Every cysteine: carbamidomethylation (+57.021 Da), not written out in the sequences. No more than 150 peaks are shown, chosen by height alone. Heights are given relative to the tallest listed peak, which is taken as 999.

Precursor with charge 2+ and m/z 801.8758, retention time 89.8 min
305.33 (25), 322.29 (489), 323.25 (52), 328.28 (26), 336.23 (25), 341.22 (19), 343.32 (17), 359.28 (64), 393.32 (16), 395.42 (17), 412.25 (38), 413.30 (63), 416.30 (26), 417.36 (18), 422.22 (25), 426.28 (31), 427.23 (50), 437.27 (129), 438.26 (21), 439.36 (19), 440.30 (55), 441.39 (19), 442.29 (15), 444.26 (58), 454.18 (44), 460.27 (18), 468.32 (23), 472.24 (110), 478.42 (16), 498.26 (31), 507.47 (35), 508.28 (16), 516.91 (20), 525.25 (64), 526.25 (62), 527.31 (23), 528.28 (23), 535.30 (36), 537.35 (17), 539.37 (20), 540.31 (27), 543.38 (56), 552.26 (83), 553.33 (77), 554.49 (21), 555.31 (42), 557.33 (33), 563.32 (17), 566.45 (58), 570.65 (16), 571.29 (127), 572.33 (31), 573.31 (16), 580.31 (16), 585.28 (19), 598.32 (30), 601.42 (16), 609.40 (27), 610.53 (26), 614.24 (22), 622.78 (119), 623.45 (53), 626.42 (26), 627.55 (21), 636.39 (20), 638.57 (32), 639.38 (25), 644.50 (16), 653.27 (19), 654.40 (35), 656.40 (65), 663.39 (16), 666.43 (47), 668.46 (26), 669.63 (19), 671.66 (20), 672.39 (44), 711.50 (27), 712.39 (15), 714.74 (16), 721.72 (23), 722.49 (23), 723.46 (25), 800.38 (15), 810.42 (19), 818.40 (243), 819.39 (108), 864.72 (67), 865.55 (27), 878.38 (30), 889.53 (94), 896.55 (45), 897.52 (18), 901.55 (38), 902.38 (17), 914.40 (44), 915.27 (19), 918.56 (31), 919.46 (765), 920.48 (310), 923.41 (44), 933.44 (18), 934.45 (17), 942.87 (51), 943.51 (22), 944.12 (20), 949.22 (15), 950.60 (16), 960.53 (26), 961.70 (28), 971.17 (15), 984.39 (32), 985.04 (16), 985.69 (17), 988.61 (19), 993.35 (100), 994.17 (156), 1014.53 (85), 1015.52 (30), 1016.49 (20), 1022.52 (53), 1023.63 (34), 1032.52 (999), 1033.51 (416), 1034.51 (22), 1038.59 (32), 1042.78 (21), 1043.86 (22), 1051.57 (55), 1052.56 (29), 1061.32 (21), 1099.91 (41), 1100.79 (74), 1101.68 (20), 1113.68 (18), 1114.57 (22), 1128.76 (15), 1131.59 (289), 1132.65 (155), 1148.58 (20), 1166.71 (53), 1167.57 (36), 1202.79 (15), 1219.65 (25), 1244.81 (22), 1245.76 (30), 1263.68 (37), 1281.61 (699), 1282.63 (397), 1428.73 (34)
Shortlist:
1. GGEDLVLTEHDDFR [99%]
Formula: C68H103N19O26
Calculated monoisotopic mass: 1601.7322 Da
Precursor mass error: +3.0 ppm
Explained intensity: 65%
Cleavages seen: 10 of 13
Stretches of unproven order: G1-D4
Peak identities: 322.29 -> y2+, 437.27 -> y3+, 552.26 -> y4+, 818.40 -> y6+, 919.46 -> y7+, 1032.52 -> y8+, 1131.59 -> y9+, 622.78 -> y10++, 359.28 -> b4+, 472.24 -> b5+, 571.29 -> b6+, 914.40 -> b9+, 1051.57 -> b10+, 1166.71 -> b11+, 1281.61 -> b12+, 1428.73 -> b13+, 535.30 -> y4-NH3+, 1014.53 -> y8-H2O+, 1114.57 -> y9-NH3+, 454.18 -> b5-H2O+, 666.43 -> b7-H2O+, 896.55 -> b9-H2O+, 1263.68 -> b12-H2O+, 444.26 -> a5+, 543.38 -> a6+, 438.26 -> y3+ M+1, 572.33 -> b6+ M+1, 819.39 -> y6+ M+1, 897.52 -> b9-H2O+ M+1, 915.27 -> b9+ M+1, 920.48 -> y7+ M+1, 1033.51 -> y8+ M+1, 1052.56 -> b10+ M+1, 1132.65 -> y9+ M+1, 1167.57 -> b11+ M+1, 1282.63 -> b12+ M+1

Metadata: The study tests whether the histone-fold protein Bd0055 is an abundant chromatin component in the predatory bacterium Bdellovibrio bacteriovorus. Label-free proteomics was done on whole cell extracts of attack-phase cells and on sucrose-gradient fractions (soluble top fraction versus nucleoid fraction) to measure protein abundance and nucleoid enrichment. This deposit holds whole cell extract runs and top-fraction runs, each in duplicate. Recorded for this sample: organism: Bdellovibrio bacteriovorus; material: cells; extract: sucrose gradient top fraction (soluble cytosolic proteins); method: LTQ Orbitrap Velos, CID, 120 min stepped gradient. Proteolytic enzyme: trypsin. Which fragmentation method? CID. MS2 resolution: low (0.5 m/z tolerance).